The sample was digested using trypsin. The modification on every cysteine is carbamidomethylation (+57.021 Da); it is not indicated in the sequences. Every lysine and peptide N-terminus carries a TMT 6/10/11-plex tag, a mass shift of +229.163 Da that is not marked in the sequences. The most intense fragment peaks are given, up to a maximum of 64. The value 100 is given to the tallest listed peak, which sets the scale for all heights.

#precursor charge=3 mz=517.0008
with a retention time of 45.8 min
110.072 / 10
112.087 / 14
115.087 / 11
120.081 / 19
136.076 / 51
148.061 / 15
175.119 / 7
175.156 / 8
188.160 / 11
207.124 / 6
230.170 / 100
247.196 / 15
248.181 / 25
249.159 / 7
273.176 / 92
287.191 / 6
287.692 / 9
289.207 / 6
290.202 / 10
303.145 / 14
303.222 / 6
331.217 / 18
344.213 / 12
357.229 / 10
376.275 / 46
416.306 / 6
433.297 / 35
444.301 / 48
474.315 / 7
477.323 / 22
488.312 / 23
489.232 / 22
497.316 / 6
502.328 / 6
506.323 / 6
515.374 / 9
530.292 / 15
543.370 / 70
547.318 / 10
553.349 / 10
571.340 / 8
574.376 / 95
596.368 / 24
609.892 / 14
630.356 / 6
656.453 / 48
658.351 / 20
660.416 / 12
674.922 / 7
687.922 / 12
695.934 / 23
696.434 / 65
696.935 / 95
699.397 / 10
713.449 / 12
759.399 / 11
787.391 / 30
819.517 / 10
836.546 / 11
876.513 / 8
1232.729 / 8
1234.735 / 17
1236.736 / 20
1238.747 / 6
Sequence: TLVLYRPTK 99%
Chemical formula: C67[13C]8H127N15[15N]2O17
Calculated monoisotopic mass: 1547.9805 Da
Intensity explained: 45%
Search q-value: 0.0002
Neutral mass: 1547.981 Da
Order not fixed by the main ion series: none
Peaks accounted for:
110.072 / 10 "?"
112.087 / 14 "imm(R-17)"
115.087 / 11 "?"
120.081 / 19 "?"
136.076 / 51 "imm(Y)"
148.061 / 15 "?"
175.119 / 7 "?"
175.156 / 8 "?"
188.160 / 11 "?"
207.124 / 6 "?"
230.170 / 100 "cleaved tag"
247.196 / 15 "?"
248.181 / 25 "?"
249.159 / 7 "?"
273.176 / 92 "?"
287.191 / 6 "?"
287.692 / 9 "y3(2+)"
289.207 / 6 "?"
290.202 / 10 "?"
303.145 / 14 "?"
303.222 / 6 "a1"
331.217 / 18 "b1"
344.213 / 12 "?"
357.229 / 10 "y4-17(2+)"
376.275 / 46 "y1"
416.306 / 6 "a2"
433.297 / 35 "?"
444.301 / 48 "b2"
474.315 / 7 "?"
477.323 / 22 "y2"
488.312 / 23 "b6(2+)"
489.232 / 22 "?"
497.316 / 6 "?"
502.328 / 6 "?"
506.323 / 6 "?"
515.374 / 9 "a3"
530.292 / 15 "?"
543.370 / 70 "b3"
547.318 / 10 "?"
553.349 / 10 "y7(2+)"
571.340 / 8 "?"
574.376 / 95 "y3"
596.368 / 24 "?"
609.892 / 14 "y8(2+)"
630.356 / 6 "?"
656.453 / 48 "b4"
658.351 / 20 "?"
660.416 / 12 "?"
674.922 / 7 "?"
687.922 / 12 "?"
695.934 / 23 "?"
696.434 / 65 "?"
696.935 / 95 "?"
699.397 / 10 "?"
713.449 / 12 "y4-17"
759.399 / 11 "?"
787.391 / 30 "?"
819.517 / 10 "b5"
836.546 / 11 "?"
876.513 / 8 "y5-17"
1232.729 / 8 "?"
1234.735 / 17 "?"
1236.736 / 20 "?"
1238.747 / 6 "?"